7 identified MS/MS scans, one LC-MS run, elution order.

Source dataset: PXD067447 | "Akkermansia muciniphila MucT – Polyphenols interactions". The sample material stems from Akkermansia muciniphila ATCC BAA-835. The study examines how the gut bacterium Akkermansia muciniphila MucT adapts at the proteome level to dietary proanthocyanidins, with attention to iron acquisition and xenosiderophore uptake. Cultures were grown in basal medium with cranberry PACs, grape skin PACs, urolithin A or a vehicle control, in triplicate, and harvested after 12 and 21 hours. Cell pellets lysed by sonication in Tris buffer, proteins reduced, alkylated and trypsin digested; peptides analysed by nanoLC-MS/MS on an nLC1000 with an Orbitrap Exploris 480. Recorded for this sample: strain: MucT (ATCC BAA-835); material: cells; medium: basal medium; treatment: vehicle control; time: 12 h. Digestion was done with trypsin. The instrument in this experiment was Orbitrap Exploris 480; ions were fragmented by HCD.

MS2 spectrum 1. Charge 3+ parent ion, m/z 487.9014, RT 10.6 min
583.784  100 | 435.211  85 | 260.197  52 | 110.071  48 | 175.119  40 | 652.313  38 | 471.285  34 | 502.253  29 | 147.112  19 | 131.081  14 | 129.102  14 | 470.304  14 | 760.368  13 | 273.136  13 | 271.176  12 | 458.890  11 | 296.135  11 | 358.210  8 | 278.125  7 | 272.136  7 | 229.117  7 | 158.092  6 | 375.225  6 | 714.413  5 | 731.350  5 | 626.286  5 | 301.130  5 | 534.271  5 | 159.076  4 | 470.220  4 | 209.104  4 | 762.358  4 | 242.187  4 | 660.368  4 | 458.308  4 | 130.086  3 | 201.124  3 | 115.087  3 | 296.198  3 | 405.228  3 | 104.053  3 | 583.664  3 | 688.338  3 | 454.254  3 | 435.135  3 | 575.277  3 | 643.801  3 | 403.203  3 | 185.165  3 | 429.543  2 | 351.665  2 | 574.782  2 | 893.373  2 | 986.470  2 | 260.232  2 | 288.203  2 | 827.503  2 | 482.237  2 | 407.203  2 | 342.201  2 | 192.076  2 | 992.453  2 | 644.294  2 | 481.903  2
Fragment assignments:
mz,ion
175.119,y1
405.228,y3
534.271,y4
760.368,y6
502.253,y8²⁺
583.784,y9²⁺
652.313,y10²⁺
435.211,y10³⁺
458.890,y11³⁺
159.076,b2
296.135,b3
351.665,b6²⁺
644.294,b11²⁺
158.092,y1-NH3
986.470,y8-NH3
574.782,y9-H2O²⁺
575.277,y9-NH3²⁺
643.801,y10-NH3²⁺
278.125,b3-H2O
131.081,a2
481.903,precursor-H2O³⁺
731.350,precursor²⁺
209.104,AH internal
273.136,HY-CO internal
301.130,HY internal
407.203,YSR internal
104.053,imm(M)
110.071,imm(H)
482.237,precursor-H2O³⁺ iso1
Possible identities:
* SAHYSRPEEMVR (firm)
Matched intensity: 65%
Neutral mass: 1460.682 Da

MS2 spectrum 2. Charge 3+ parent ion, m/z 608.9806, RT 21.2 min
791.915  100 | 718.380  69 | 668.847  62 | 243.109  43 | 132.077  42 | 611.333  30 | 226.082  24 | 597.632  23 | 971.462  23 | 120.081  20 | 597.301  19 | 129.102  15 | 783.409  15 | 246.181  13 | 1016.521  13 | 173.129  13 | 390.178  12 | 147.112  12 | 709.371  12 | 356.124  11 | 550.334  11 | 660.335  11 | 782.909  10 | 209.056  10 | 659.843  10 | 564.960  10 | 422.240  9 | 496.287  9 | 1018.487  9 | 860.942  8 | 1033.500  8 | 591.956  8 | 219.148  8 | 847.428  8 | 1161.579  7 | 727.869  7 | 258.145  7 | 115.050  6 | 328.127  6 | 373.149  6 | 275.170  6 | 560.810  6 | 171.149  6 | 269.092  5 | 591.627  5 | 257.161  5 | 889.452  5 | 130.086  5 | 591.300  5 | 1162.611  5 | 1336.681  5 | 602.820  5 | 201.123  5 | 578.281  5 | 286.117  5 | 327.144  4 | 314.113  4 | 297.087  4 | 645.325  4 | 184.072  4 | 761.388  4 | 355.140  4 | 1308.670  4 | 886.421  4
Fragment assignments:
mz,ion
147.112,y1
275.170,y2
422.240,y3
550.334,y4
496.287,y8²⁺
560.810,y9²⁺
611.333,y10²⁺
1336.681,y11
668.847,y11²⁺
718.380,y12²⁺
791.915,y13²⁺
243.109,b2
390.178,b3
129.102,y1-H2O
130.086,y1-NH3
257.161,y2-H2O
258.145,y2-NH3
602.820,y10-NH3²⁺
659.843,y11-H2O²⁺
660.335,y11-NH3²⁺
709.371,y12-H2O²⁺
782.909,y13-H2O²⁺
783.409,y13-NH3²⁺
847.428,y14-NH3²⁺
226.082,b2-NH3
373.149,b3-NH3
120.081,imm(F)
Possible identities:
* NQFVDTEGRIDKFQK (firm)
Matched intensity: 62%
Neutral mass: 1823.920 Da

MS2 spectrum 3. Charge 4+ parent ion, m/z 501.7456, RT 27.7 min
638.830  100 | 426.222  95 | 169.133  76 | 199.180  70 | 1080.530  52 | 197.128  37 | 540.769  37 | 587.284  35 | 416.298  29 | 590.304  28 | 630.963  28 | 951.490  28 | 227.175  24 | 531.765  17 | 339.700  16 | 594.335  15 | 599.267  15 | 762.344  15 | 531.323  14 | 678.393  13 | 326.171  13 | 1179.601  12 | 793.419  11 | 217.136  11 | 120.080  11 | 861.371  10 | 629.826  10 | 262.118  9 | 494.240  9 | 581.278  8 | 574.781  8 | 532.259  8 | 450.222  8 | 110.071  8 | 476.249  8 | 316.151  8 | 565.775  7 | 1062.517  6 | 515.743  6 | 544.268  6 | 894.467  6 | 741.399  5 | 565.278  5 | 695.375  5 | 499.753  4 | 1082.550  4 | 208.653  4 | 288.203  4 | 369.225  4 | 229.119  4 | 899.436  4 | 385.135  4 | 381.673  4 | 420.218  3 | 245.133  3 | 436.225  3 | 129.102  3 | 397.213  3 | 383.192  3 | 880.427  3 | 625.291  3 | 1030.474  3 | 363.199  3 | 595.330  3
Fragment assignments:
mz,ion
363.199,y3
494.240,y4
316.151,y5²⁺
762.344,y6
381.673,y6²⁺
544.268,y13³⁺
880.427,y14²⁺
587.284,y14³⁺
630.963,y15³⁺
245.133,b2
217.136,a2
110.071,imm(H)
120.080,imm(F)
Possible identities:
* LMEIERFSHVMHMTSR (good)
Matched intensity: 14%
Neutral mass: 2002.953 Da
Likely interfering peptide: ILPVEGTDFDLRK/3 at m/z 501.61, with b2 227.175, y3 416.298, y4 531.323, y5 678.393, y6 793.419, y7 894.467, y8 951.490, y9 1080.530, y10 1179.601

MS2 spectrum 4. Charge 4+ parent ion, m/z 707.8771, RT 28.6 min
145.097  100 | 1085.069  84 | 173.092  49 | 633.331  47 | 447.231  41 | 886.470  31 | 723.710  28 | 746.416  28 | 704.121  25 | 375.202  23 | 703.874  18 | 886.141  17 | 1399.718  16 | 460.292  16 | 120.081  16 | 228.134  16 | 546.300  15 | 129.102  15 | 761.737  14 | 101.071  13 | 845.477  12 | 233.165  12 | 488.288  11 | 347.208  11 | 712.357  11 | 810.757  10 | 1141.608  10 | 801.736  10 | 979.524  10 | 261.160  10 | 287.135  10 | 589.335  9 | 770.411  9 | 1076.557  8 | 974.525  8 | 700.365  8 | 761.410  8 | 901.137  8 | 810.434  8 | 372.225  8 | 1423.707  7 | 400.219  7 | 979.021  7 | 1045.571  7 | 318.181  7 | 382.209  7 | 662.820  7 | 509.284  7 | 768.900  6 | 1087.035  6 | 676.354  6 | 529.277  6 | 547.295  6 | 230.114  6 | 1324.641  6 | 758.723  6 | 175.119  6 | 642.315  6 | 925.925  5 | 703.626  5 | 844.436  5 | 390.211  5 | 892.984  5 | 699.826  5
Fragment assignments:
mz,ion
175.119,y1
390.211,y4
447.231,y5
546.300,y6
633.331,y7
746.416,y8
845.477,y9
974.525,y10
1045.571,y11
1399.718,y14
700.365,y14²⁺
892.984,y17²⁺
979.021,y19²⁺
1085.069,y21²⁺
723.710,y21³⁺
1141.608,y22²⁺
761.410,y22³⁺
810.434,y23³⁺
886.141,y26³⁺
173.092,b2
230.114,b3
287.135,b4
400.219,b5
547.295,b6
761.737,b22³⁺
1076.557,y21-NH3²⁺
382.209,b5-H2O
529.277,b6-H2O
145.097,a2
372.225,a5
703.626,precursor-NH3⁴⁺
228.134,GGL internal
233.165,LF-CO internal
261.160,LF internal
318.181,GLF internal
375.202,GGLF internal
101.071,imm(Q)
120.081,imm(F)
886.470,y26³⁺ iso1
979.524,y19²⁺ iso1
Possible identities:
* TAGGLFLPDTAKEKPQEAEVISVGTGGR (firm)
Matched intensity: 76%
Neutral mass: 2827.479 Da

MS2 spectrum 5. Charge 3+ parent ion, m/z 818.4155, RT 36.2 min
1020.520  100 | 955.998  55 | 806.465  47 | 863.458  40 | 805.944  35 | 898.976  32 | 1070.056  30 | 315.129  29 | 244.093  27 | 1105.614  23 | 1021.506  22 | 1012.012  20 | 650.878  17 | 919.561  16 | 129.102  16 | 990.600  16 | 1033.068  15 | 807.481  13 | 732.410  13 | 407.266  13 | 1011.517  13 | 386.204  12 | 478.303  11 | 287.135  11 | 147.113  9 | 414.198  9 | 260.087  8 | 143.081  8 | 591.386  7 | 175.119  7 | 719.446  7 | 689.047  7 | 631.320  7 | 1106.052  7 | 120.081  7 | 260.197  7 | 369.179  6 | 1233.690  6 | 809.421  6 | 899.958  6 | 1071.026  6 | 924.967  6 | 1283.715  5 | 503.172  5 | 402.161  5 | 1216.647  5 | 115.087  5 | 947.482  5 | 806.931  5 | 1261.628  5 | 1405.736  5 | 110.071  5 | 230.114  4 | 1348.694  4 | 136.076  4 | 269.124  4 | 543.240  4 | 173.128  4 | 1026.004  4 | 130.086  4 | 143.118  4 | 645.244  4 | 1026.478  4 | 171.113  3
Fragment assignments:
mz,ion
175.119,y1
650.878,y11²⁺
732.410,y12²⁺
805.944,y13²⁺
863.458,y14²⁺
898.976,y15²⁺
955.998,y16²⁺
1020.520,y17²⁺
1070.056,y18²⁺
244.093,b3
315.129,b4
414.198,b5
543.240,b6
1283.715,y11-NH3
947.482,y16-NH3²⁺
1011.517,y17-H2O²⁺
1012.012,y17-NH3²⁺
386.204,a5
143.118,AV-CO internal
171.113,AV internal
120.081,imm(F)
136.076,imm(Y)
Possible identities:
* AGDAVENADFYPSVVFRNNIVR (good)
Matched intensity: 56%
Neutral mass: 2452.225 Da
Likely interfering peptide: AASGDQDALSQLAFIK/2 at m/z 817.92, with b2 143.081, y1 147.113, b3 230.114, y2 260.197, b4 287.135, b5 402.161, y3 407.266, y4 478.303, y5 591.386, b7 645.244, y6 719.446, y8 919.561, y9 990.600, y11 1233.690, y13 1405.736

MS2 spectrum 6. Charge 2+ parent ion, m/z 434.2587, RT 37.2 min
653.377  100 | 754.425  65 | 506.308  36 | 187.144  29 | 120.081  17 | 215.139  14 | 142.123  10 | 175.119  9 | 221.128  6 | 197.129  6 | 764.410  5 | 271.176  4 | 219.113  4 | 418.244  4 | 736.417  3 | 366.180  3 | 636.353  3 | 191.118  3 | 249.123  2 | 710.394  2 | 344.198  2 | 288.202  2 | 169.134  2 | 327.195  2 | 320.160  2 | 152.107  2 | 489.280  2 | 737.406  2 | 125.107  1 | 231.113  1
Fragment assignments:
mz,ion
175.119,y1
288.202,y2
506.308,y4
653.377,y5
327.195,y5²⁺
754.425,y6
215.139,b2
271.176,y2-NH3
418.244,y3-NH3
489.280,y4-NH3
636.353,y5-NH3
736.417,y6-H2O
197.129,b2-H2O
344.198,b3-H2O
187.144,a2
191.118,FA-CO internal
219.113,FA internal
221.128,TF-CO internal
231.113,TF-H2O internal
249.123,TF internal
320.160,TFA internal
366.180,FAF internal
120.081,imm(F)
Possible identities:
* ITFAFLR (firm)
Matched intensity: 93%
Neutral mass: 866.503 Da

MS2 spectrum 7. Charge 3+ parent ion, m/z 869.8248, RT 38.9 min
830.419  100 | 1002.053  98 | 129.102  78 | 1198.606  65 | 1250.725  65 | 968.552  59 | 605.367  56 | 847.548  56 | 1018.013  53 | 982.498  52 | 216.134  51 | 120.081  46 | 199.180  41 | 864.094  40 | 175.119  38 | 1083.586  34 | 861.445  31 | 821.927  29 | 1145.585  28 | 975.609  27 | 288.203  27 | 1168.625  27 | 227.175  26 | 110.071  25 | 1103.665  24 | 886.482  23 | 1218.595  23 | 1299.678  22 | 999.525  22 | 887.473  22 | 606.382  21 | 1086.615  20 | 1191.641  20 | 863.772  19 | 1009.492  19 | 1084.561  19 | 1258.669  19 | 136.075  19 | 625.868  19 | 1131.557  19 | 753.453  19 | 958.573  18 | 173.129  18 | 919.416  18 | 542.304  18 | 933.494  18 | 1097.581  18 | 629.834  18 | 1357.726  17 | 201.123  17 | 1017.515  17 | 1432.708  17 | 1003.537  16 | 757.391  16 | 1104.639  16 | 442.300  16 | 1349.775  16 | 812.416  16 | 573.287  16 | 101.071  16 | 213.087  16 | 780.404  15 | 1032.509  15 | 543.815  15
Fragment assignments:
mz,ion
847.548,y8
975.609,y9
1103.665,y10
1250.725,y11
625.868,y11²⁺
1349.775,y12
1002.053,y19²⁺
1083.586,y20²⁺
227.175,b2
442.300,b4
605.367,b5
933.494,b9
1145.585,b11
573.287,b11²⁺
1258.669,b12
629.834,b12²⁺
1357.726,b13
129.102,y1-H2O
958.573,y9-NH3
1086.615,y10-NH3
543.815,y10-NH3²⁺
199.180,a2
101.071,imm(Q)
120.081,imm(F)
136.075,imm(Y)
Possible identities:
* LISKYPGSSPDLVFQQGALAFLKK (good)
Matched intensity: 43%
Neutral mass: 2606.453 Da